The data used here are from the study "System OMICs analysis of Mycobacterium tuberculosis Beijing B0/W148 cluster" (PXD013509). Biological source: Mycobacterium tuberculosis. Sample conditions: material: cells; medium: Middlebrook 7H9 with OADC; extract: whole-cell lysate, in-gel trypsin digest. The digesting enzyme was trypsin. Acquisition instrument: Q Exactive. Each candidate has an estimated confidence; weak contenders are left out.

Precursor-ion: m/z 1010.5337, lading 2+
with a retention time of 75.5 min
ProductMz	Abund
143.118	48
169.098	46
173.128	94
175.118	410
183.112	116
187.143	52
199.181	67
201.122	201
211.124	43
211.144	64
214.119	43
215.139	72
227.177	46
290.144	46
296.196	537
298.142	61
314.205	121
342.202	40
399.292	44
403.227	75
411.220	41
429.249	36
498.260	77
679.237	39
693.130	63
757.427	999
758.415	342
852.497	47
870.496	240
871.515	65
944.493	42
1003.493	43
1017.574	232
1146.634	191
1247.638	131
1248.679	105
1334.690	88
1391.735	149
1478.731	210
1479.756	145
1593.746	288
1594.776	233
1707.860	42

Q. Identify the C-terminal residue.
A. Arginine [R].

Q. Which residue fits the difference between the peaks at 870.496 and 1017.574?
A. The two peaks differ by 147.078; this matches phenylalanine (F), residue mass 147.068.

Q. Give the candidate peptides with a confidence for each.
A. VTIIDSGSTEFLPGSLIDR, 99%

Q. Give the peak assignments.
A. a2 at 173.128 | y1 at 175.118 | b2-18 at 183.112 | int. TI-28 at 187.143 | b2 at 201.122 | int. LP at 211.144 | int. TI at 215.139 | y2 at 290.144 | b3-18 at 296.196 | b3 at 314.205 | int. IID at 342.202 | y3 at 403.227 | y7 at 757.427 | y8-18 at 852.497 | y8 at 870.496 | b10 at 1003.493 | y9 at 1017.574 | y10 at 1146.634 | y12 at 1334.690 | y13 at 1391.735 | y14 at 1478.731 | y15 at 1593.746

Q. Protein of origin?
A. DNA-directed RNA polymerase subunit beta' (rpoC, P9WGY7), residues 1165 to 1183.